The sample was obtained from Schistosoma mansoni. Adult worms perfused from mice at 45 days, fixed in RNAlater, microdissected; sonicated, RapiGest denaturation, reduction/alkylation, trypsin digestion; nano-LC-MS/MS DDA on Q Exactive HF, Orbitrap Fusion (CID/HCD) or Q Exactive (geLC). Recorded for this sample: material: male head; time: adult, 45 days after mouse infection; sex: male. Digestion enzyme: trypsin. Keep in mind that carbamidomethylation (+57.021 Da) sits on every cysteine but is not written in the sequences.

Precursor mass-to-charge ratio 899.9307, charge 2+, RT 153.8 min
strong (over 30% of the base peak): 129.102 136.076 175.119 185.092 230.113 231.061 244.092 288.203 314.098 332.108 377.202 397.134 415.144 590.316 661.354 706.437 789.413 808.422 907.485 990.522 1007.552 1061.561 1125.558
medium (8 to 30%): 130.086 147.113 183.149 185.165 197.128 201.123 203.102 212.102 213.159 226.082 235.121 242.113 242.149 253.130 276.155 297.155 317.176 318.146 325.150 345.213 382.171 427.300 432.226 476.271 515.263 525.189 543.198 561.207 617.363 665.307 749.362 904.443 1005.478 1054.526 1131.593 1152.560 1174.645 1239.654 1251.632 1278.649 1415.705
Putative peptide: DDTTQIAM[Oxidation]VFANVTEK
Conf.: very strong
Calculated mass: 1797.8455 Da
Error: +0.8 ppm
Share of listed intensity explained: 43%
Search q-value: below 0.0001
Source protein: NADH-cytochrome b5 reductase (G4LXR9)
Position in protein: 202-217
Species: Schistosoma mansoni
Observed mass: 1797.847 Da
Residues the ladder does not order: T4-Q5
Labelled peaks: {"147.113": "y1", "276.155": "y2", "377.202": "y3", "476.271": "y4", "590.316": "y5", "661.354": "y6", "808.422": "y7", "907.485": "y8", "1054.526": "y9", "1125.558": "y10", "231.061": "b2", "332.108": "b3", "561.207": "b5", "129.102": "y1-H2O", "130.086": "y1-NH3", "990.522": "y9-CH4SO", "1061.561": "y10-CH4SO", "1174.645": "y11-CH4SO", "314.098": "b3-H2O", "415.144": "b4-H2O", "543.198": "b5-H2O", "318.146": "AM[Oxidation]V internal", "432.226": "VFAN internal"}